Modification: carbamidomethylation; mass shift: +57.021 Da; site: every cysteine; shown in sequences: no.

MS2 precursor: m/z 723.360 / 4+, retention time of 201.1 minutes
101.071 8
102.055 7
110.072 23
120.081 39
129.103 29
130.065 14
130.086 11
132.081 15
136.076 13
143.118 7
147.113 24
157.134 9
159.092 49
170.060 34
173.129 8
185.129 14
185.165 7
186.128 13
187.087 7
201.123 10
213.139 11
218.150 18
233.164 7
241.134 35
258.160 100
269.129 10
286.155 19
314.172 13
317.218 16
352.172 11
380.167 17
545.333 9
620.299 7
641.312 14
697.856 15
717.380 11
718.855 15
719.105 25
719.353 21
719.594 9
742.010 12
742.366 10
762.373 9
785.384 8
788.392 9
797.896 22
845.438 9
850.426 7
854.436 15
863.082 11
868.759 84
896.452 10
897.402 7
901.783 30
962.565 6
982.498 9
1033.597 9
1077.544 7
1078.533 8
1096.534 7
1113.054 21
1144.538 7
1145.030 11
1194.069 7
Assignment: WVGGQHPCFIIAEIGQNHQGDLDVAK at M+1, highly likely
Elemental formula: C128H193N37O38S; Backbone bonds with an ion: 16 of 25; Taxon: Homo sapiens; Residues the ladder does not order: G3-H6, C8-I10, A12-E13, G15-Q16, G20-D21, L22-D23
Peak identities:
ion	m/z
Imm-Q	101.07
Imm-E	102.06
Imm-H	110.07
Imm-F	120.08
y1-H2O	129.10
y1-NH3	130.09
y1	147.11
internal IA-CO	157.13
Imm-W	159.09
internal IA	185.13
y2-NH3	201.12
y2	218.15
a2	258.16
b2	286.16
internal IAE	314.17
y3	317.22
internal QNH	380.17
y5	545.33
y12++	641.31
y13++	697.86
y7	717.38
p-NH3++++	718.86
p-NH3++++ isotope	719.11
p-NH3++++ 2nd isotope	719.35
y20+++	742.37
b7	762.37
y15++	797.90
y8	845.44
y16++	854.44
y24+++	868.76
y25+++	901.78
y9	982.50
y10-H2O	1078.53
y10	1096.53
y20++	1113.05

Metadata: The sample was sourced from Homo sapiens. Digestion: trypsin. Dissociation method: HCD.